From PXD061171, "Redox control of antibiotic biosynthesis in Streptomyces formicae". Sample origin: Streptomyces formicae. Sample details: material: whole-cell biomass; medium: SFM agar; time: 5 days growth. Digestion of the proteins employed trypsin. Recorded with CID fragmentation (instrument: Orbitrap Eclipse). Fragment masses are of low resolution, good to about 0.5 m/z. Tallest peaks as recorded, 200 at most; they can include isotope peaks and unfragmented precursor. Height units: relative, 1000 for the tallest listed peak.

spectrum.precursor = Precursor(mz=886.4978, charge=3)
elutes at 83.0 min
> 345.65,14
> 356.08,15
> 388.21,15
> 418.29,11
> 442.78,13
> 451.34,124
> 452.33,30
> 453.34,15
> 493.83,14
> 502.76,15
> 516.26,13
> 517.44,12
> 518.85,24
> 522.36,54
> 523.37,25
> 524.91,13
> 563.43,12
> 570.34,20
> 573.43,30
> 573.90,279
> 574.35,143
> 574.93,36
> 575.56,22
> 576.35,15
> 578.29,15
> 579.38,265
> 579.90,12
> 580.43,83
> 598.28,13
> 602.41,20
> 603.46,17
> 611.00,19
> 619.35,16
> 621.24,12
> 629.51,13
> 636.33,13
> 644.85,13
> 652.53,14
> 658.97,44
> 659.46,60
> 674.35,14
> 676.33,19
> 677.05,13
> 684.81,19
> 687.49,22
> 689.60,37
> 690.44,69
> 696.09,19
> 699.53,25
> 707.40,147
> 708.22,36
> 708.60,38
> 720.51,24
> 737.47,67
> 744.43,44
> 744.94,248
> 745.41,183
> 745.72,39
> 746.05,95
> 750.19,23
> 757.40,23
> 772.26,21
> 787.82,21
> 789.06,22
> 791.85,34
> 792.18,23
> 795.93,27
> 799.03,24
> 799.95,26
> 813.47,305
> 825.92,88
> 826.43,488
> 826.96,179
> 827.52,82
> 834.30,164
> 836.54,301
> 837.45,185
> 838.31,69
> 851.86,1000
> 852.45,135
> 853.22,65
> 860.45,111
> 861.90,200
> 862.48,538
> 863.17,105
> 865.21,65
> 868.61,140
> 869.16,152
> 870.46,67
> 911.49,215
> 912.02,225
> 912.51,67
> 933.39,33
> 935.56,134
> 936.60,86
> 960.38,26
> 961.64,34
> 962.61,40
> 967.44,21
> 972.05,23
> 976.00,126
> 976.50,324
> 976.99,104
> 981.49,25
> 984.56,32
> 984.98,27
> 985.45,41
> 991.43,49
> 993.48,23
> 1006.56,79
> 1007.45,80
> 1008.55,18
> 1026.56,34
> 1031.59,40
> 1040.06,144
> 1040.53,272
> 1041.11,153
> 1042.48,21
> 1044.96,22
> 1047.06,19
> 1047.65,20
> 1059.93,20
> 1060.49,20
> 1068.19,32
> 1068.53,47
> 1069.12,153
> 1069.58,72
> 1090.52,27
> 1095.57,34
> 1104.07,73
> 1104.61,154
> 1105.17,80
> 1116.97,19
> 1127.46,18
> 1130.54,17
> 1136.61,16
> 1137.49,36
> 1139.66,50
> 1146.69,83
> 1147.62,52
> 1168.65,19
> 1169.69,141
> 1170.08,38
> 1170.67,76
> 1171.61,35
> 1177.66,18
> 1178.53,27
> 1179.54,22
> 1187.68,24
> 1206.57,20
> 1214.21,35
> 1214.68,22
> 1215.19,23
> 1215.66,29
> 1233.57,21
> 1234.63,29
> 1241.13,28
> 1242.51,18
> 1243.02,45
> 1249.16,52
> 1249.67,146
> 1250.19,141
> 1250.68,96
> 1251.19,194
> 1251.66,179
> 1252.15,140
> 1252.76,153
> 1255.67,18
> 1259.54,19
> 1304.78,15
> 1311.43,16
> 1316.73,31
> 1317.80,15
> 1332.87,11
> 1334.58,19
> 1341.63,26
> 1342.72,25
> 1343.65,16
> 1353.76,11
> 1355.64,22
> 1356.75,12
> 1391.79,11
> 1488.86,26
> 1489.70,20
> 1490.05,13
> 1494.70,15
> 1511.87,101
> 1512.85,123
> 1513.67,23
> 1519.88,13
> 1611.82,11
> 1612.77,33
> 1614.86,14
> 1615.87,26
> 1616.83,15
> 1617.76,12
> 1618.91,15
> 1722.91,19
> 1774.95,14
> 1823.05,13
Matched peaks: y1 +K(tmtpro) = 451.34, y2 +A = 522.36, y3 +G = 579.38, y4 +Q = 707.40, y5 +E = 836.54, y6 +V = 935.56, y7 +A = 1006.56, y8 +Y = 1169.69, y10 +GD = 1341.63, y12 +GL = 1511.87, y13^2 +D = 813.47, b1 +(tmtpro)-K(tmtpro) = 737.47, b4 +FFD = 1146.69, b4^2 = 573.90, b6 +GL = 1316.73, b8 +GD = 1488.86, b8^2 = 744.94, b9^2 +Y = 826.43, b10^2 +A = 861.90, b11^2 +V = 911.49, b12^2 +E = 976.50, b13^2 +Q = 1040.53, b14^2 +G = 1068.53, b15^2 +A = 1104.07, y1 isotope = 452.33, y2 isotope = 523.37, y4 isotope = 708.22, y5 isotope = 837.45, y6 isotope = 936.60, b4 isotope = 1147.62, b6 isotope = 1317.80, y10 isotope = 1342.72, b8 isotope = 1489.70
Top hit: (tmtpro)-K(tmtpro)FFDGLGDYAVEQGAK(tmtpro), probability 0.99
Mods: a TMTpro tag on the N-terminus, a TMTpro tag on K1 and a TMTpro tag on K16
Elemental formula: C104[13C]21H192N22[15N]6O34
Calculated mass: 2656.4682 Da
Mass error: +1.3 ppm
Share of listed intensity explained: 33%
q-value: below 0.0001
From protein: Aspartate--tRNA ligase (aspS, A0A291QBJ1)
Location: 333-348
Species: Streptomyces formicae
Measured neutral mass: 2656.472 Da